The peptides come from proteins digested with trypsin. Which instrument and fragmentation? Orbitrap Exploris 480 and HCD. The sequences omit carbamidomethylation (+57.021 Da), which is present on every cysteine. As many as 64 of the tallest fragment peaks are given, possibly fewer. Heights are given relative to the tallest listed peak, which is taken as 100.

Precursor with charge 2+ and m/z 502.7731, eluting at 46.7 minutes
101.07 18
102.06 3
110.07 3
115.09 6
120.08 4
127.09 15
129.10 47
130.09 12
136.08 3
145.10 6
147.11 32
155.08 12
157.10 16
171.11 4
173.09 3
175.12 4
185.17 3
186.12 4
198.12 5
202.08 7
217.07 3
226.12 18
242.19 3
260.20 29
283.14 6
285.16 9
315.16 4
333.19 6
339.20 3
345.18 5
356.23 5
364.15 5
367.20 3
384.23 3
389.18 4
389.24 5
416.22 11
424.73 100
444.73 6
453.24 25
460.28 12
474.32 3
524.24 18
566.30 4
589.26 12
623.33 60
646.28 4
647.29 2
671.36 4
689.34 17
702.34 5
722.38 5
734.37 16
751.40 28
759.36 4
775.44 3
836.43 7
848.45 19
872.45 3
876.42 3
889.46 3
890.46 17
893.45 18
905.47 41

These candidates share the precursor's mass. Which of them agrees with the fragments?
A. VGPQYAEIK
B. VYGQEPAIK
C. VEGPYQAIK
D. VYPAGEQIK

The answer is A, VGPQYAEIK. Looking at matched b and y ions, we get 10 for A, 4 for B, 4 for C and 4 for D.

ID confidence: 99%
Assignments:
m/z 101.07: imm. Q
m/z 102.06: imm. E
m/z 127.09: int. GP-CO
m/z 129.10: a2
m/z 130.09: y1-NH3
m/z 136.08: imm. Y
m/z 147.11: y1
m/z 155.08: int. GP
m/z 157.10: b2
m/z 198.12: int. PQ-CO
m/z 226.12: int. PQ
m/z 242.19: y2-H2O
m/z 260.20: y2
m/z 283.14: int. GPQ
m/z 364.15: int. YAE
m/z 367.20: y6-H2O²⁺
m/z 389.18: int. PQY
m/z 389.24: y3
m/z 416.22: y7-NH3²⁺
m/z 424.73: y7²⁺
m/z 444.73: y8-NH3²⁺
m/z 453.24: y8²⁺
m/z 460.28: y4
m/z 589.26: int. PQYAE
m/z 702.34: int. PQYAEI
m/z 734.37: y6-NH3
m/z 751.40: y6
m/z 848.45: y7
m/z 905.47: y8
Apparently also in the isolation window: IGNVVGYER, 2+, precursor 503.77. Ions: b2 171.11, y1 175.12, b3 285.16, b4 384.23, y4 524.24, y6 722.38, y7 836.43, y8 893.45